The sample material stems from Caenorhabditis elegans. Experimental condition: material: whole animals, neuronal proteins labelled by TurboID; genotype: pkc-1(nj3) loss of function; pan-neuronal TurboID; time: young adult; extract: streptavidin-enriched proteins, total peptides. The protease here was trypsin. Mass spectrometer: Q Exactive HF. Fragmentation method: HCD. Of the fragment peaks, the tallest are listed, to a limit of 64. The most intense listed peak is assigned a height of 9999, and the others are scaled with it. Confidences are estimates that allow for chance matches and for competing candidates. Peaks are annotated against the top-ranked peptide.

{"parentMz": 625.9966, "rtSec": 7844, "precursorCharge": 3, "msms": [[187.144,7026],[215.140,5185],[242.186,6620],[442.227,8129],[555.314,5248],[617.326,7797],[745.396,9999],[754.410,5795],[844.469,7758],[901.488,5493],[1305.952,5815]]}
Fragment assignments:
int LT-28: 187.144
int LT: 215.140
a2: 242.186
b4: 442.227
b5: 555.314
y5: 617.326
y6: 745.396
b7: 754.410
y7: 844.469
b8: 901.488
First choice: [+57.0215]-IVGDLAQFMVQNNLTR, 0.40